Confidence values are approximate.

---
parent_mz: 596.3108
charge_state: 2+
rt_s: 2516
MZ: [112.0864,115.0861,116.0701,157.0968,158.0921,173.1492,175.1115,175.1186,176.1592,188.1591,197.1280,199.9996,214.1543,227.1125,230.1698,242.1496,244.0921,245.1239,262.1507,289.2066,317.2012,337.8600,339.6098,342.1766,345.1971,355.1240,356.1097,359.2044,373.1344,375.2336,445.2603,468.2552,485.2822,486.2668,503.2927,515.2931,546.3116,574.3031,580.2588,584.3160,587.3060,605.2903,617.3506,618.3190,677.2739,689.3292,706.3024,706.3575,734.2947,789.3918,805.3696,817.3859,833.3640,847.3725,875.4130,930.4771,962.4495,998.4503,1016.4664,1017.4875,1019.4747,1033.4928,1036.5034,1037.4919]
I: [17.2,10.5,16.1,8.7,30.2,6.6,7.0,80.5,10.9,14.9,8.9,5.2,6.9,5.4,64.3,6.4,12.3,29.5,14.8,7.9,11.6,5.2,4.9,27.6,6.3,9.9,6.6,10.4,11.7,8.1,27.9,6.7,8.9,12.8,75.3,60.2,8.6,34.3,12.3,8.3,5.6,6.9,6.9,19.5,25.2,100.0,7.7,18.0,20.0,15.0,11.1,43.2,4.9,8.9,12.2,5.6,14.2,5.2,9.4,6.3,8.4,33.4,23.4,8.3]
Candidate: (tmt)-SQEDQLSR
Confidence in the match: 99%
Also possible: n/a
Calculated monoisotopic mass: 1190.6094 Da
Precursor mass error: -2.0 ppm
Intensity explained: 60%
Bond coverage: 7 of 7
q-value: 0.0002
Taxon: Homo sapiens
Measured neutral mass: 1190.607 Da
Stretches of unproven order: none
Peak identities: 112.09 -> imm R-NH3, 158.09 -> y1-NH3, 175.12 -> y1, 214.15 -> int QL-CO, 230.17 -> intact tag, 242.15 -> int QL, 244.09 -> int DQ, 245.12 -> y2-NH3, 262.15 -> y2, 289.21 -> a1, 317.20 -> b1, 355.12 -> int QED-H2O, 373.13 -> int QED, 375.23 -> y3, 445.26 -> b2, 485.28 -> y4-H2O, 486.27 -> y4-NH3, 503.29 -> y4, 546.31 -> a3, 574.30 -> b3, 587.31 -> precursor-H2O²⁺, 618.32 -> y5, 689.33 -> b4, 789.39 -> a5, 817.39 -> b5, 875.41 -> y7, 930.48 -> b6

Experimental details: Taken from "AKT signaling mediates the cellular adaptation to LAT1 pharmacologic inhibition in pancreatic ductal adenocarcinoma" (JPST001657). Origin (species): Homo sapiens. The protein sample was treated with trypsin for digestion. Instrument | Q Exactive.